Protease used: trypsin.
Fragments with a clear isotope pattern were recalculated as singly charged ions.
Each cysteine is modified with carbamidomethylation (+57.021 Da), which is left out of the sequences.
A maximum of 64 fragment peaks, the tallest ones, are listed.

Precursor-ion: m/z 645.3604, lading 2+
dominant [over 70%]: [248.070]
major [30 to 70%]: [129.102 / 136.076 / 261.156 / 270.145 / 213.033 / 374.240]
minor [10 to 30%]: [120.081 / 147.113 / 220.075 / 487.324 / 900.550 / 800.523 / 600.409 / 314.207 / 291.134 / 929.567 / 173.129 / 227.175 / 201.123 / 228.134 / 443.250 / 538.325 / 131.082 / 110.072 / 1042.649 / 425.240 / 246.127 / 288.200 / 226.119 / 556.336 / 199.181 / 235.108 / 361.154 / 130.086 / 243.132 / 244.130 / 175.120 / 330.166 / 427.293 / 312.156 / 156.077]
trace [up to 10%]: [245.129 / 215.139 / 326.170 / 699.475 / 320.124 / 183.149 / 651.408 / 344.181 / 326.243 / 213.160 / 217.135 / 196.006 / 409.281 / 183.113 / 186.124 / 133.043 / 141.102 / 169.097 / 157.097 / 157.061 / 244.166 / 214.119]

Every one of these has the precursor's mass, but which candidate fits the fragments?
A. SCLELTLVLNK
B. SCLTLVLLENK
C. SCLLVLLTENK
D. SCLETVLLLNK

SCLETVLLLNK, choice D. Ion matches (b and y): 8 for A, 6 for B, 6 for C and 11 for D.

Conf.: almost certain, 99%
Marked peaks: 129.102 (y1-H2O) | 130.086 (y1-NH3) | 133.043 (immonium C(cam)) | 147.113 (y1) | 220.075 (a2) | 244.130 (y2-NH3) | 248.070 (b2) | 261.156 (y2) | 312.156 (int(ETV-H2O)) | 314.207 (int(TVL)) | 326.170 (int(LET-H2O)) | 326.243 (int(VLL)) | 330.166 (int(ETV)) | 344.181 (int(LET)) | 361.154 (b3) | 374.240 (y3) | 427.293 (int(TVLL)) | 443.250 (int(LETV)) | 487.324 (y4) | 600.409 (y5) | 699.475 (y6) | 800.523 (y7) | 929.567 (y8) | 1042.649 (y9)